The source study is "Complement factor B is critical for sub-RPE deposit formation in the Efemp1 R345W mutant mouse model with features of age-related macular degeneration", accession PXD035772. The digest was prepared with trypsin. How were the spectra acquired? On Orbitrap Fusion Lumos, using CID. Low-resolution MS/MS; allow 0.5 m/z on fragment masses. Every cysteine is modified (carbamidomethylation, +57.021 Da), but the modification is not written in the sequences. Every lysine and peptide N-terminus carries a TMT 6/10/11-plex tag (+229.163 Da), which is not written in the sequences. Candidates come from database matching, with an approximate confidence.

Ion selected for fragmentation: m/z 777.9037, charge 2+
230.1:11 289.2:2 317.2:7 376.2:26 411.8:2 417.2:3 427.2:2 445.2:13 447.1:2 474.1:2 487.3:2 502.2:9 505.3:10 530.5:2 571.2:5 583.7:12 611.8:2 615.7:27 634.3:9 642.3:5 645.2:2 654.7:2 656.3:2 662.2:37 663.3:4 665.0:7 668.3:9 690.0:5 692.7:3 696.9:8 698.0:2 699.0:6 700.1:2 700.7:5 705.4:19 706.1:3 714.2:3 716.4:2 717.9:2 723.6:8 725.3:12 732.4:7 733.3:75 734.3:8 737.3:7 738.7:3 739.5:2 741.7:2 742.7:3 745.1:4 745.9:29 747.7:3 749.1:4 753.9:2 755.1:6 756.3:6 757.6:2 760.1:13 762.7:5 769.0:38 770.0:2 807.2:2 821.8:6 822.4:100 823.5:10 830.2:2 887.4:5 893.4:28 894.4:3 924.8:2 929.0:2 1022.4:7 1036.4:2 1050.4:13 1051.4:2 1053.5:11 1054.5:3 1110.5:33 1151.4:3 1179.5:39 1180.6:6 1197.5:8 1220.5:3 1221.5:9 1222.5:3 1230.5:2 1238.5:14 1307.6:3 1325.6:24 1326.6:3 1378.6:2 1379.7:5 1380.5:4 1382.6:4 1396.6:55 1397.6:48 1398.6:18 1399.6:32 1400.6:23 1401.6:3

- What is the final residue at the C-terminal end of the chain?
  K, lysine.

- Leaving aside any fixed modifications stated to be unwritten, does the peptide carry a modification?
  The answer is no.

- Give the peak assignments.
  376.2 y1; 505.3 y2; 668.3 y3; 725.3 y4; 822.4 y5; 893.4 y6; 1053.5 y7; 1110.5 y8; 1238.5 y9; 317.2 b1; 445.2 b2; 502.2 b3; 662.2 b4; 733.3 b5; 887.4 b7; 1050.4 b8; 1179.5 b9; 487.3 y2-18; 1220.5 y9-18; 1221.5 y9-17; 427.2 b2-18; 645.2 b4-17; 289.2 a1; 417.2 a2; 634.3 a4; 1022.4 a8; 769.0 prec-18^2; 663.3 b4+i; 734.3 b5+i; 823.5 y5+i; 894.4 y6+i; 1051.4 b8+i; 1054.5 y7+i; 1180.6 b9+i; 1222.5 y9-17+i

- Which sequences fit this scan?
  SQGCAPGYEK (confidence 0.99)

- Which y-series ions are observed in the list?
  y1, y2, y3, y4, y5, y6, y7, y8 and y9.